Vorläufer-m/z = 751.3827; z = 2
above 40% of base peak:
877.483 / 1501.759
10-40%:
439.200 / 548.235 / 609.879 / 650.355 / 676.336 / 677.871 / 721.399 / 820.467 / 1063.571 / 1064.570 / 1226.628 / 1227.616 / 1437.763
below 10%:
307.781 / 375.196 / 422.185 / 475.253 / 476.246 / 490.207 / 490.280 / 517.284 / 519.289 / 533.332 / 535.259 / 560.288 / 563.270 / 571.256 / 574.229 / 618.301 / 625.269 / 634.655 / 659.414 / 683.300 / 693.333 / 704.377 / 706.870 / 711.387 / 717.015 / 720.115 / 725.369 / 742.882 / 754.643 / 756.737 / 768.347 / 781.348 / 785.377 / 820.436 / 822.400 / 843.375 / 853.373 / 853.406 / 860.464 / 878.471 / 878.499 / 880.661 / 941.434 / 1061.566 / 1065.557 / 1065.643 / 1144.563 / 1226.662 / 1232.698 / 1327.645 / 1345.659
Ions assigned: {"y5": 650.355, "y6": 721.399, "y7": 820.467, "y8": 877.483, "y9": 1063.571, "y10": 1226.628, "y11++": 677.871, "b3": 439.200, "b4": 625.269, "b11": 1327.645, "y6-NH3": 704.377, "y8-NH3": 860.464, "b5-CH4SO": 618.301, "precursor-NH3++": 742.882, "precursor": 1501.759, "internal-SFLQ": 476.246}
Best match: M[+15.9949]KYWGVASFLQR (prob. 0.99)
Mods: oxidation on M1
Formula: C70H104N18O17S
Mass error: -2.6 ppm
Share of listed intensity explained: 52%
Bond coverage: 8 of 11
Precursor neutral mass: 1500.751 Da
Order not shown by the fragments: S8-Q11

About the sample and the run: Protease used: trypsin.